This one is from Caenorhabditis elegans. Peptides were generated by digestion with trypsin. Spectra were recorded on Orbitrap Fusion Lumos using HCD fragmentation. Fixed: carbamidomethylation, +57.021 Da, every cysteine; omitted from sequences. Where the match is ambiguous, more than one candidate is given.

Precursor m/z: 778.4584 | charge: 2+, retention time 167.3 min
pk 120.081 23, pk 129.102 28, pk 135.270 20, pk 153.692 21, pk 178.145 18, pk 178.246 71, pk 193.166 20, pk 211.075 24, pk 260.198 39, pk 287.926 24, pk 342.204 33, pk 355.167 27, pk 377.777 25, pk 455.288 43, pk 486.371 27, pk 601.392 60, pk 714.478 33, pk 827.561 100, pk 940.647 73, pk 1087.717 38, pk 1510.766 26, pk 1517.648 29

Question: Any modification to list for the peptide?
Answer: Yes, record cyclisation to pyroglutamate on the N-terminus.

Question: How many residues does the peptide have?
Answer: Residues: 13.

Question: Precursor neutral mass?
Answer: 1554.902 Da, found by subtracting 1.00728 from the m/z and multiplying the difference by 2.

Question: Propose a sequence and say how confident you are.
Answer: (pyro)-QKDNFILLDILLK (prob. 0.99)

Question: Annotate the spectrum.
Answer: 827.561 -> y7, 940.647 -> y8, 601.392 -> y5, 455.288 -> internal ILLD, 260.198 -> y2, 1087.717 -> y9, 342.204 -> internal LLD, 714.478 -> y6, 129.102 -> y1-18, 355.167 -> b3, 486.371 -> y4, 120.081 -> immonium F

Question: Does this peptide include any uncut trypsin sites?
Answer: The number of missed sites is 1: after K2.